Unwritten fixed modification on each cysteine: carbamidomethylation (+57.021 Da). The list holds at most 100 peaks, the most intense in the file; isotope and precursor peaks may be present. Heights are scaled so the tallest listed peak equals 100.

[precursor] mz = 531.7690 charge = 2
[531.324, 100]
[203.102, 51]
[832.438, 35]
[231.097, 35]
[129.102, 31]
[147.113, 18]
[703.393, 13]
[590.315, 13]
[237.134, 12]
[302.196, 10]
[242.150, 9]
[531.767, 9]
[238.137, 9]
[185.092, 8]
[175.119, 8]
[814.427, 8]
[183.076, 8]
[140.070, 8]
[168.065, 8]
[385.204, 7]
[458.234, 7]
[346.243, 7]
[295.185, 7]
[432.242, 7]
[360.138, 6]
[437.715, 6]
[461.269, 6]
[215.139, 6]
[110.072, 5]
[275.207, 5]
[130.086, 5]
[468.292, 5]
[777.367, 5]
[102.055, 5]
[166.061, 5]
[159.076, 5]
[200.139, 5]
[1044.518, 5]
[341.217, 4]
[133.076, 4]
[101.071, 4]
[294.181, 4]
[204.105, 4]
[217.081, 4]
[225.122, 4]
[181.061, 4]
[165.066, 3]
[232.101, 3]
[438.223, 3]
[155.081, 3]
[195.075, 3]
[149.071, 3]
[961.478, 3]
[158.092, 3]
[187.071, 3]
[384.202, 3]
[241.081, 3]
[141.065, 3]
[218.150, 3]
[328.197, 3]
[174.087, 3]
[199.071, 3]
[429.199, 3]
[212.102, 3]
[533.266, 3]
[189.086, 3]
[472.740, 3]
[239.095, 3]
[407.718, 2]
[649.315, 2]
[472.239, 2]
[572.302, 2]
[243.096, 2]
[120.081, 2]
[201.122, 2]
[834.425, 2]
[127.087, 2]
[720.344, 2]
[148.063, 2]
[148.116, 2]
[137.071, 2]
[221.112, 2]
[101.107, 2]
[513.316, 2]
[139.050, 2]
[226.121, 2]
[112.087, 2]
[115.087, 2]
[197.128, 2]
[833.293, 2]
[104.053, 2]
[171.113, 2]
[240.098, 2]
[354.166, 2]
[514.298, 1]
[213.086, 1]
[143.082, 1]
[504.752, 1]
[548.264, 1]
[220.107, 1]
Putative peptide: TEELEDAKK - secure, 99%
Mass error: -0.6 ppm
Bonds covered: 8 of 8
Precursor neutral mass: 1061.523 Da
Fragment ions: 203.102 (a2); 832.438 (y7); 231.097 (b2); 129.102 (y1-H2O); 147.113 (y1); 703.393 (y6); 590.315 (y5); 531.767 (p^2); 814.427 (y7-H2O); 346.243 (y3); 360.138 (b3); 461.269 (y4); 275.207 (y2); 130.086 (y1-NH3); 102.055 (imm(E)); 159.076 (internal DA-CO); 200.139 (internal AK); 204.105 (a2 isotope); 232.101 (b2 isotope); 961.478 (y8); 187.071 (internal DA); 429.199 (internal LEDA); 472.740 (y8-H2O^2 isotope); 407.718 (y7-H2O^2); 472.239 (y8-H2O^2); 572.302 (y5-H2O); 148.116 (y1 isotope); 101.107 (imm(K)); 213.086 (b2-H2O)

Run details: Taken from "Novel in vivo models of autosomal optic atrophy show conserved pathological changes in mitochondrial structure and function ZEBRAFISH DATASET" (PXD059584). Source species: Danio rerio. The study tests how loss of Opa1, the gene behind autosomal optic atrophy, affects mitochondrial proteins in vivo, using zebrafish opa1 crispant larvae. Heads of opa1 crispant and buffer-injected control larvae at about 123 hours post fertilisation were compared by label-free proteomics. Sample details: material: larval heads. For digestion, trypsin was used. The instrument was Q Exactive. Fragment peaks have been charge-reduced to 1+ wherever their charge could be determined.